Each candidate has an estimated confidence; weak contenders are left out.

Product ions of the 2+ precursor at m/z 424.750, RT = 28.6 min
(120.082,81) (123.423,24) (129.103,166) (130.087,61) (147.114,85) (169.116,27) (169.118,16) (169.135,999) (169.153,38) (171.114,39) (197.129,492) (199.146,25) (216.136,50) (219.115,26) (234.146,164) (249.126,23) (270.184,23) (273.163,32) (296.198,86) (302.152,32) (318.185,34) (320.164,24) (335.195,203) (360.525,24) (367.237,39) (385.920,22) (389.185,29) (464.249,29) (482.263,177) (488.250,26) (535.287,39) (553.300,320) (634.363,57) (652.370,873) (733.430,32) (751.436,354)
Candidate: PVVAFTSK (almost certain)
Calculated mass: 847.4804 Da | Cleavages seen: 7 of 7 | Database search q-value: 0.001 | Protein: CO dehydrogenase/acetyl-CoA synthase delta subunit, TIM barrel (DEACI_1303, A0A8S0VXF1) | Location: 260-267 | Measured neutral mass: 847.485 Da | Peptide ends: one end was not made by the enzyme
Labelled peaks: Imm-F (120.082) | y1-H2O (129.103) | y1-NH3 (130.087) | y1 (147.114) | a2 (169.135) | internal VA (171.114) | b2 (197.129) | internal VV (199.146) | y2-H2O (216.136) | internal AF (219.115) | y2 (234.146) | internal FT (249.126) | internal VVA (270.184) | b3 (296.198) | internal AFT-H2O (302.152) | internal VAF (318.185) | internal AFT (320.164) | y3 (335.195) | b4 (367.237) | y4-H2O (464.249) | y4 (482.263) | y5-H2O (535.287) | y5 (553.300) | y6-H2O (634.363) | y6 (652.370) | y7-H2O (733.430) | y7 (751.436)

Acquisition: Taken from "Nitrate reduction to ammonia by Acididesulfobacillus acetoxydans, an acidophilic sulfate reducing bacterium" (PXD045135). The specimen is from Acididesulfobacillus acetoxydans. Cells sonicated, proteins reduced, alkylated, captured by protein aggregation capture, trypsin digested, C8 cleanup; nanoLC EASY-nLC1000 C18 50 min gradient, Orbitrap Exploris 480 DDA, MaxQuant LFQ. Sample details: strain: DSM 29876; material: cells; medium: anoxic basal medium with glycerol and yeast extract; time: mid-exponential phase; treatment: nitrate as electron acceptor (20 mM nitrate). Proteins were cut into peptides with trypsin. The measurements used Orbitrap Exploris 480 as the mass spectrometer and HCD for fragmentation.